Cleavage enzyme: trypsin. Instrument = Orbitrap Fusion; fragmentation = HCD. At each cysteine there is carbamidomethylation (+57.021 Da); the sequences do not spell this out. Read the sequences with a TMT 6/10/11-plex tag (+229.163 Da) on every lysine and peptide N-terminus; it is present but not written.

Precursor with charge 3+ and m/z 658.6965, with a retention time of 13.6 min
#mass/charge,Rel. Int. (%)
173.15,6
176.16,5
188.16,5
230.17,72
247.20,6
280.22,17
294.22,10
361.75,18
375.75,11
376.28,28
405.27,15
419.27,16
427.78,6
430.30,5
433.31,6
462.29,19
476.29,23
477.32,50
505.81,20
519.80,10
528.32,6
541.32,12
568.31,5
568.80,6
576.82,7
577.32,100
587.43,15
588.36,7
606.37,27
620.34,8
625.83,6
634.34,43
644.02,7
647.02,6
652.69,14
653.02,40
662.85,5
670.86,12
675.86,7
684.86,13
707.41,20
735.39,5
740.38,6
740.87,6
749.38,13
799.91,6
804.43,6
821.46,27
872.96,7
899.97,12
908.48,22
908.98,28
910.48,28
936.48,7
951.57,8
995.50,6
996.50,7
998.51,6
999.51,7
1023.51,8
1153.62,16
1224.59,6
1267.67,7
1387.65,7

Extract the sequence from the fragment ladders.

The precursor ion (m/z 658.6965, charge 3+) has a neutral mass of 1973.068 Da.

y series read C-terminus first; origin at water plus a proton (19.018):
y1 376.28: +357.26 = K(+229.16)
y2 477.32: +101.04 = T
y3 606.37: +129.05 = E
y4 707.41: +101.04 = T
y5 821.46: +114.05 = N
y6 936.48: +115.02 = D
y7 1023.51: +87.03 = S
y9 1224.59: +201.08 = possibly N + S (order not shown)
y10 1387.65: +163.06 = Y
From the last y ion up to MH+: 586.42 = K(+229.16) with the terminal +229.16

b ladder, read from the N-terminal end, beginning with a proton (1.007):
b1 587.43: +586.42 = K(+229.16) with the terminal +229.16
b ion 951.57: +364.14 = an open gap
b ion 1153.62: +202.05 = possibly D + S (order not shown)
b ion 1267.67: +114.05 = N

What the steps support is KY[gap 201.08]SDNTETK; they leave the rest open.

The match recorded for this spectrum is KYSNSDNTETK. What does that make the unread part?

201.08: SN, 201.075 by calculation
The peptide's calculated mass is 1973.067 Da.

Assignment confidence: firm, 99%
Annotated peaks:
y1 +K 376.28
y2 +T 477.32
y3 +E 606.37
y4 +T 707.41
y5 +N 821.46
y6 +D 936.48
y7 +S 1023.51
y9 +SN 1224.59
y10 +Y 1387.65
b1 +K 587.43
b1++ 294.22
b2++ +Y 375.75
b3++ +S 419.27
b4 +N 951.57
b4++ 476.29
b5++ +S 519.80
b6 +D 1153.62
b6++ 577.32
b7 +N 1267.67
b7++ 634.34
b8++ +T 684.86
b9++ +E 749.38
b10++ +T 799.91
y3-H2O 588.36
y5-NH3 804.43
b6-H2O++ 568.31
b6-NH3++ 568.80
b7-NH3++ 625.83
b8-H2O++ 675.86
b9-H2O++ 740.38
b9-NH3++ 740.87
precursor-H2O+++ 652.69
precursor-NH3+++ 653.02
intact tag 230.17